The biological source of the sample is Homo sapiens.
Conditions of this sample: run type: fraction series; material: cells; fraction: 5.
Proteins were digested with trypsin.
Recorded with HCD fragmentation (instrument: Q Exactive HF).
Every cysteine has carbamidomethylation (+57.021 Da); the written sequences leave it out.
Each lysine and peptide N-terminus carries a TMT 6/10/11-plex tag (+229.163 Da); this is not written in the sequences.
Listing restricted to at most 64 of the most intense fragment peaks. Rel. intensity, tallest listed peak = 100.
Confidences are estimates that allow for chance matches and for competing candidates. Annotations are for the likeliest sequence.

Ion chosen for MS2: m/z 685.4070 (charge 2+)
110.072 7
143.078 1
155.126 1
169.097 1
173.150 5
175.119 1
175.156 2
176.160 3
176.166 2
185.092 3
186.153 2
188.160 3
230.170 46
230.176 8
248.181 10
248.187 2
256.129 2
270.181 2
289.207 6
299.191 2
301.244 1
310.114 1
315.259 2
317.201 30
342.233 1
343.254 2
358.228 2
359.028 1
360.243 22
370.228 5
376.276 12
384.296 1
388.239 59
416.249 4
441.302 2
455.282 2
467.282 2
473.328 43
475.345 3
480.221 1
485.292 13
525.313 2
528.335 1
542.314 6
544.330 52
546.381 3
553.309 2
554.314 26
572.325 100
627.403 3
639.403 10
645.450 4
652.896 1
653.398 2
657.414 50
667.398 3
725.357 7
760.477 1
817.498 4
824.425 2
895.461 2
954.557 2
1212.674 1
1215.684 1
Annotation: imm H = 110.072; cleaved tag = 230.170; y1 = 376.276; b1 = 416.249; y2 = 475.345; a2 = 525.313; y3 = 546.381; b2 = 553.309; y4 = 645.450; b4 = 725.357; y5 = 760.477; y6 = 817.498; b5 = 824.425; b6 = 895.461; y7 = 954.557
Top hit: WHGDVAVK (0.90)
Modifications: only the fixed ones | Theoretical neutral mass: 1368.7920 Da | Mass error: +5.5 ppm | Precursor neutral mass: 1368.799 Da